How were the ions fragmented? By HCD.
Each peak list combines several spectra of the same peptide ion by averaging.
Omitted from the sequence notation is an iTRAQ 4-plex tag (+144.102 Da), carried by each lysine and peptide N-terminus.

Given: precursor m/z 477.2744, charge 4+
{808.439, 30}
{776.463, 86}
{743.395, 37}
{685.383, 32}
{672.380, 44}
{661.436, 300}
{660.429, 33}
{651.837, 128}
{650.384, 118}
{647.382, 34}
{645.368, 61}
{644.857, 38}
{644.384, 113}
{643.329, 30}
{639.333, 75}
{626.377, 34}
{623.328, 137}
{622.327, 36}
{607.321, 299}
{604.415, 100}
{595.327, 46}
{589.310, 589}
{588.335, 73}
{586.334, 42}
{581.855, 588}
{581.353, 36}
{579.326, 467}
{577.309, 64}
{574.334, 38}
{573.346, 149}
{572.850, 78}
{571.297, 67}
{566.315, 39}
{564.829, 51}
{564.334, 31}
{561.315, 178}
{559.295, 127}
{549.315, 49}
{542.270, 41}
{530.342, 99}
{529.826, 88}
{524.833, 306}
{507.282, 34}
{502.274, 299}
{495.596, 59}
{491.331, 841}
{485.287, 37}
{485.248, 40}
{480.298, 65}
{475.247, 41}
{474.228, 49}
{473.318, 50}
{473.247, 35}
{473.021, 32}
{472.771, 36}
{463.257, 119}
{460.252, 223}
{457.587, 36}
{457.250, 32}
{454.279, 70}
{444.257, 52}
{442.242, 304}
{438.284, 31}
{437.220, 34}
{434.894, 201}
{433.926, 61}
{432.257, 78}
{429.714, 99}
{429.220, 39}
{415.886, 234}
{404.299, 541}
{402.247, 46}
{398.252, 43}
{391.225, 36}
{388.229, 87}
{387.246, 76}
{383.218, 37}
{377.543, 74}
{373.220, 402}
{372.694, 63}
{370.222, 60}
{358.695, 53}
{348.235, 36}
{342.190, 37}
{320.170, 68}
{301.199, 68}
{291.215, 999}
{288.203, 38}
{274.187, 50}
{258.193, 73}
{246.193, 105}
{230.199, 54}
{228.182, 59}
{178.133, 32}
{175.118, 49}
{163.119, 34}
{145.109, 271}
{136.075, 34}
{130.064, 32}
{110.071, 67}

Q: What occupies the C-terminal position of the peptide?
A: Lysine, symbol K.

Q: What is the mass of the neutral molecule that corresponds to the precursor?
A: The value is 1905.068 Da, the product of (m/z − 1.00728) and 4.

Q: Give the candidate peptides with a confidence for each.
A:
  LDSFHNKDGLSLK | 99%

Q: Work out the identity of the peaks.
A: 291.215 (y1), 491.331 (y3), 589.310 (b4-H2O), 581.855 (y8^2), 404.299 (y2), 579.326 (a4), 373.220 (b2), 524.833 (y7^2), 442.242 (b3-H2O), 661.436 (y5), 502.274 (int NKD), 607.321 (b4), 145.109 (intact tag), 415.886 (b8^3), 460.252 (b3), 434.894 (b9^3), 573.346 (y8-NH3^2), 623.328 (b8^2), 651.837 (b9^2), 559.295 (int NKDG), 650.384 (y9^2), 604.415 (y4), 429.714 (b6^2), 388.229 (int KD), 776.463 (y6), 432.257 (a3), 572.850 (y8-H2O^2), 387.246 (int NK), 639.333 (int HNKD), 377.543 (b7^3), 258.193 (b1), 110.071 (imm H), 372.694 (b5^2), 433.926 (y9^3), 230.199 (a1), 473.318 (y3-H2O), 274.187 (y1-NH3), 472.771 (precursor-H2O^4), 473.021 (precursor-NH3^4), 808.439 (b12^2), 643.329 (b9-NH3^2)

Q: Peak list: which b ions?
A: b1, b2, b3, b4, b5, b6, b7, b8, b9 and b12.

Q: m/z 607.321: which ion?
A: The peak at m/z 607.321 is the ion b4, which here means the first 4 residues (LDSF), charge 1+.